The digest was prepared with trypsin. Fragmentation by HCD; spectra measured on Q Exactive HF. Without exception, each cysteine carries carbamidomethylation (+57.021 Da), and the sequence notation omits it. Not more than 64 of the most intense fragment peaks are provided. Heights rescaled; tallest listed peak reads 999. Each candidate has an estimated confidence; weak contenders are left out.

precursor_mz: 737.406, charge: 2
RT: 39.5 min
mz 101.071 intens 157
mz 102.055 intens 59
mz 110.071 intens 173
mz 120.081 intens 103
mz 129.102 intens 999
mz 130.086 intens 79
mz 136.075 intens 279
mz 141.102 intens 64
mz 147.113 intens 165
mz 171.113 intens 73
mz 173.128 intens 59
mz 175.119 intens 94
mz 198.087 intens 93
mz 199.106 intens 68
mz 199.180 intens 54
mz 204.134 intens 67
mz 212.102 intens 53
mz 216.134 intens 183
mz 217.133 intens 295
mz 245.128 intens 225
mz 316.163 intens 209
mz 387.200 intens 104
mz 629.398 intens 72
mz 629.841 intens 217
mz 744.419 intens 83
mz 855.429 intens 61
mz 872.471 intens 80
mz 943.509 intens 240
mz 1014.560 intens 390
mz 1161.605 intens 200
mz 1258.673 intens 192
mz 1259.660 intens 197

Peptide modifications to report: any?
No, none.

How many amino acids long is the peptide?
It contains 13 residues.

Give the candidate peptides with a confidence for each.
SKPFAAQDLQQLK (99%)

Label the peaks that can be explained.
y1 at 147.113, y5 at 629.398, y6 at 744.419, y7 at 872.471, y8 at 943.509, y9 at 1014.560, y10 at 1161.605, y11 at 1258.673, y11++ at 629.841, b2 at 216.134, y1-H2O at 129.102, y1-NH3 at 130.086, b2-NH3 at 199.106, int PFA at 316.163, int PFAA at 387.200, immonium Q at 101.071, immonium F at 120.081

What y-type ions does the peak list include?
y1, y5, y6, y7, y8, y9, y10 and y11.

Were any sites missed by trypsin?
No, none.

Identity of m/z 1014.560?
m/z 1014.560 is assigned as y9, that is, the last 9 residues (AAQDLQQLK), charge 1+.

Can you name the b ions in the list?
b2.